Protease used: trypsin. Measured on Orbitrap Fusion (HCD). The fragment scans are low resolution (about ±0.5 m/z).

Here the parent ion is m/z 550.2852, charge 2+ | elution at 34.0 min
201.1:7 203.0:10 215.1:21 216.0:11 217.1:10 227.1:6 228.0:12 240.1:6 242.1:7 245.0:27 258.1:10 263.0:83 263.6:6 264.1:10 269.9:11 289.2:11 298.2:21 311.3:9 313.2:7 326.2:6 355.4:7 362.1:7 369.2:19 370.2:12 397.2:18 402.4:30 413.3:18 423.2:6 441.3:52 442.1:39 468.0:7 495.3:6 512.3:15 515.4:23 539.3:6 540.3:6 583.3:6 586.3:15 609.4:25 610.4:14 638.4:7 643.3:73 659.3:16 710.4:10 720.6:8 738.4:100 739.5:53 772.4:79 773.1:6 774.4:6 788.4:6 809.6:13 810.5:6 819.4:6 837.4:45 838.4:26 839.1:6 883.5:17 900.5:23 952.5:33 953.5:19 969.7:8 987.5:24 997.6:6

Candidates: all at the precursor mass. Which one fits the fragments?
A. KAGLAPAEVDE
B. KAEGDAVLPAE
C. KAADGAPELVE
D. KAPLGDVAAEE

Candidate A.

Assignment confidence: 99%
Fragment assignments: 240.1 b3-NH3; 245.0 y2-H2O; 263.0 y2; 362.1 y3; 370.2 b4; 423.2 b5-H2O; 441.3 b5; 609.4 b7; 659.3 y6; 710.4 a8; 720.6 b8-H2O; 738.4 b8; 739.5 b8 isotope; 819.4 b9-H2O; 837.4 b9; 838.4 b9 isotope; 900.5 y9; 952.5 b10